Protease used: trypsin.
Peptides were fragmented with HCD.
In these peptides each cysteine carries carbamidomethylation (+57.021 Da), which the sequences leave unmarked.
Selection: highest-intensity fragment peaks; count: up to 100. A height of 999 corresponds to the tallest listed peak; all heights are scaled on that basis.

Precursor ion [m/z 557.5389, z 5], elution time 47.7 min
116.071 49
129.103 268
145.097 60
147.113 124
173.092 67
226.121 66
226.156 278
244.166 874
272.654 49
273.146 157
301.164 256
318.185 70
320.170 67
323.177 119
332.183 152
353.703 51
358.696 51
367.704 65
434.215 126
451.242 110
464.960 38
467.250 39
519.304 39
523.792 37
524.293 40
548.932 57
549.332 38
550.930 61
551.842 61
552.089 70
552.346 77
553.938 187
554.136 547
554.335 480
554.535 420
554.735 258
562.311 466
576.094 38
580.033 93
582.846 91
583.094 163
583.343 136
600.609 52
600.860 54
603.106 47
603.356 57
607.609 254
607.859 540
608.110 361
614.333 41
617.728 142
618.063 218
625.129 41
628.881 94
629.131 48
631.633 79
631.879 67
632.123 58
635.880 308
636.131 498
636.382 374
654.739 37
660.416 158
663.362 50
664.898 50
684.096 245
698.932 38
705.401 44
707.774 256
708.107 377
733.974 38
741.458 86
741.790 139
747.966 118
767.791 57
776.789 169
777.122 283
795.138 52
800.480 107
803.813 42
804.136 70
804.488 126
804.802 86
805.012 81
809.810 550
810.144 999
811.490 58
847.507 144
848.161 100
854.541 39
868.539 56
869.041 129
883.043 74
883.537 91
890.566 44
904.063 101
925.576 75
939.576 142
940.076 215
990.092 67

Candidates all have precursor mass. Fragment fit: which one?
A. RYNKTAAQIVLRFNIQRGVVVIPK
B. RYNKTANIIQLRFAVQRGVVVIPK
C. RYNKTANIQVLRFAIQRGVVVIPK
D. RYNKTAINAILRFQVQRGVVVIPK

A - RYNKTAAQIVLRFNIQRGVVVIPK.

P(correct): 99%
Annotation: b21+++ isotope 810.144 | y2+ 244.166 | b21+++ 809.810 | precursor-NH3^5 554.136 | precursor-NH3^5 isotope 554.335 | b4+ 562.311 | precursor-NH3^5 2nd isotope 554.535 | y19+++ isotope 708.107 | b20+++ isotope 777.122 | y2-H2O+ 226.156 | y1-H2O+ 129.103 | precursor-NH3^5 3rd isotope 554.735 | y19+++ 707.774 | y18+++ 684.096 | y16+++ isotope 618.063 | precursor-H2O^5 553.938 | b20+++ 776.789 | y17+++ 660.416 | b4-NH3++ 273.146 | b5++ 332.183 | b22+++ 847.507 | y16+++ 617.728 | y20+++ isotope 741.790 | b3+ 434.215 | y1+ 147.113 | b5-H2O++ 323.177 | y15+++ 580.033 | y20+++ 741.458 | b2+ 320.170 | b6++ 367.704 | b6-H2O++ 358.696 | b5+ 663.362 | b4-H2O++ 272.654 | b9++ isotope 524.293 | b8++ 467.250 | b9++ 523.792